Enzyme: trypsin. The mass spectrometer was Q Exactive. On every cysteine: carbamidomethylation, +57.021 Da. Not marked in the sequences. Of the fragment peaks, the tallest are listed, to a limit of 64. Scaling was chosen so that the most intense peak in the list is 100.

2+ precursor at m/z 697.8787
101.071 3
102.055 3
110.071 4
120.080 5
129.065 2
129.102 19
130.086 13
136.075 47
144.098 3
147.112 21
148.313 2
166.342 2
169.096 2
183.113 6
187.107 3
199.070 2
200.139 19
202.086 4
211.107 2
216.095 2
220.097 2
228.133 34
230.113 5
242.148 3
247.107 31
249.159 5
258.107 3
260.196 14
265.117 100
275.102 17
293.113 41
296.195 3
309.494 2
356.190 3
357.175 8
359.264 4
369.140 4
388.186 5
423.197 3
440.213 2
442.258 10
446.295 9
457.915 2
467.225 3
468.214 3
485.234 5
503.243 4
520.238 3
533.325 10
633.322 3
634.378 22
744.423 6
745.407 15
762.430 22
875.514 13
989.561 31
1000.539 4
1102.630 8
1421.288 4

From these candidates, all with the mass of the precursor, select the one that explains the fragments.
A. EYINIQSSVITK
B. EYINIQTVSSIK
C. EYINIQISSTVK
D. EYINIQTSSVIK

D, that is, EYINIQTSSVIK. b and y ions that find a matching peak: 9 for A, 11 for B, 9 for C and 13 for D.

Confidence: high, 99%
Fragment assignments: {"101.07": "imm. Q", "102.06": "a1", "129.10": "y1-H2O", "130.09": "y1-NH3", "136.08": "imm. Y", "147.11": "y1", "169.10": "internal-SV-H2O", "187.11": "internal-SV", "200.14": "internal-IN-CO", "228.13": "internal-IN", "230.11": "internal-QT", "242.15": "internal-IQ", "260.20": "y2", "265.12": "a2", "275.10": "b2-H2O", "293.11": "b2", "356.19": "internal-NIQ", "359.26": "y3", "388.19": "b3-H2O", "446.30": "y4", "520.24": "b4", "533.33": "y5", "633.32": "b5", "634.38": "y6", "744.42": "y7-H2O", "745.41": "y7-NH3", "762.43": "y7", "875.51": "y8", "989.56": "y9", "1102.63": "y10"}